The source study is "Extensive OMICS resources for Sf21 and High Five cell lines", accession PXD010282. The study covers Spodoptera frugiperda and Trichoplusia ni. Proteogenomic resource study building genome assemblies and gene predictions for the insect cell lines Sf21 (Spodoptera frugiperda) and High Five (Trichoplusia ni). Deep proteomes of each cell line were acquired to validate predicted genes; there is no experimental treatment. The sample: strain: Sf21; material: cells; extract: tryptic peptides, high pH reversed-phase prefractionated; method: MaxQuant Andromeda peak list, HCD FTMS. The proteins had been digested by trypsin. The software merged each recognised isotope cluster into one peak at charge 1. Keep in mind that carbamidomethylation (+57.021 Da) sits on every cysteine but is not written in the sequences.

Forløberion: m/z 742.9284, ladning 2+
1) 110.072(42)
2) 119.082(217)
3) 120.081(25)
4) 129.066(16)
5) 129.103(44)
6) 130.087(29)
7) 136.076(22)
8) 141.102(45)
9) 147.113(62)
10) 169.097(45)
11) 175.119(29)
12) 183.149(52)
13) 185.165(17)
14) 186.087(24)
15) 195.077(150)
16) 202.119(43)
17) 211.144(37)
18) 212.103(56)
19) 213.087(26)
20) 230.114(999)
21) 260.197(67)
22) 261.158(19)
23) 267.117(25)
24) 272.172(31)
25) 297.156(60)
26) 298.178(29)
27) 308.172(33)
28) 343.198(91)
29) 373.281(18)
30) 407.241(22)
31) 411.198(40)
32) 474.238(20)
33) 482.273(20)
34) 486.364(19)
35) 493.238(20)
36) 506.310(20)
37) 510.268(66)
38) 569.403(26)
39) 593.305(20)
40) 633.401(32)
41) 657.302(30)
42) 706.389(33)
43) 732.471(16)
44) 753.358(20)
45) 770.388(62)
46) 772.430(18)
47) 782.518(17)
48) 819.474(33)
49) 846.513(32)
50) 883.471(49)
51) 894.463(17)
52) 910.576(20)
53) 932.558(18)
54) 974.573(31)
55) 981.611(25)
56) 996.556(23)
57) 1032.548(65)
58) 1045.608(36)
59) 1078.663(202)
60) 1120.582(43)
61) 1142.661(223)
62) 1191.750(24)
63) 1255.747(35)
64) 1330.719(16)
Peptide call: TQLPAQNVM[+15.9949]LILK
Estimated confidence: 99%
Molecular formula: C66H117N17O19S
Calculated monoisotopic mass: 1483.8432 Da
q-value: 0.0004
Order not fixed by the main ion series: T1-Q2
Identified fragments:
1) 110.072(42) none
2) 119.082(217) none
3) 120.081(25) none
4) 129.066(16) none
5) 129.103(44) y1-H2O
6) 130.087(29) y1-NH3
7) 136.076(22) none
8) 141.102(45) internal-PA-CO
9) 147.113(62) y1
10) 169.097(45) internal-PA
11) 175.119(29) none
12) 183.149(52) internal-LP-CO
13) 185.165(17) none
14) 186.087(24) none
15) 195.077(150) none
16) 202.119(43) a2
17) 211.144(37) internal-LP
18) 212.103(56) b2-H2O
19) 213.087(26) b2-NH3
20) 230.114(999) b2
21) 260.197(67) y2
22) 261.158(19) none
23) 267.117(25) none
24) 272.172(31) none
25) 297.156(60) internal-PAQ
26) 298.178(29) none
27) 308.172(33) none
28) 343.198(91) b3
29) 373.281(18) y3
30) 407.241(22) none
31) 411.198(40) internal-PAQN
32) 474.238(20) internal-NVM[+15.9949]L
33) 482.273(20) none
34) 486.364(19) y4
35) 493.238(20) none
36) 506.310(20) none
37) 510.268(66) internal-PAQNV
38) 569.403(26) y5-CH4SO
39) 593.305(20) none
40) 633.401(32) y5
41) 657.302(30) internal-PAQNVM[+15.9949]
42) 706.389(33) none
43) 732.471(16) y6
44) 753.358(20) none
45) 770.388(62) none
46) 772.430(18) none
47) 782.518(17) y7-CH4SO
48) 819.474(33) none
49) 846.513(32) y7
50) 883.471(49) none
51) 894.463(17) none
52) 910.576(20) y8-CH4SO
53) 932.558(18) none
54) 974.573(31) y8
55) 981.611(25) y9-CH4SO
56) 996.556(23) none
57) 1032.548(65) none
58) 1045.608(36) y9
59) 1078.663(202) y10-CH4SO
60) 1120.582(43) none
61) 1142.661(223) y10
62) 1191.750(24) y11-CH4SO
63) 1255.747(35) y11
64) 1330.719(16) none